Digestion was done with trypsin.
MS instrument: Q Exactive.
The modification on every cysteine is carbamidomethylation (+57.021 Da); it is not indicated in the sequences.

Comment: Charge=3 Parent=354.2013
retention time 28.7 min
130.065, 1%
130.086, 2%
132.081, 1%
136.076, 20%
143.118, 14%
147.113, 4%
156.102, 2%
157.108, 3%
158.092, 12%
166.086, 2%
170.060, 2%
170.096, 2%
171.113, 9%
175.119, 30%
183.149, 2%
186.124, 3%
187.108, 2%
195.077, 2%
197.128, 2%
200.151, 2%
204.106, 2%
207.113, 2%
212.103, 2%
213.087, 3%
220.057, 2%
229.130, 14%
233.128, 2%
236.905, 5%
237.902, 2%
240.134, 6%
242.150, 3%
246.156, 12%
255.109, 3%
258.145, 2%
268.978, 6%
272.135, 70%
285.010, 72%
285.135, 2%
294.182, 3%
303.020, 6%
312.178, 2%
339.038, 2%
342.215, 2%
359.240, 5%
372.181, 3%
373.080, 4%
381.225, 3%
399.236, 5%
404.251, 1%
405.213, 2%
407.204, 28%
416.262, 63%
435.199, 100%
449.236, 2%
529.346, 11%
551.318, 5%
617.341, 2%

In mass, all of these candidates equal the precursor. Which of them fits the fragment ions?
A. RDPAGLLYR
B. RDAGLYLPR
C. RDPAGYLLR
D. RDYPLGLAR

Answer: D

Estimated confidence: confident
Peak identities:
175.119 → y1+
246.156 → y2+
359.240 → y3+
416.262 → y4+
529.346 → y5+
272.135 → b2+
435.199 → b3+
157.108 → y1-H2O+
158.092 → y1-NH3+
229.130 → y2-NH3+
342.215 → y3-NH3+
399.236 → y4-NH3+
255.109 → b2-NH3+
407.204 → a3+
143.118 → int LG-CO
171.113 → int LG
242.150 → int GLA
136.076 → immonium Y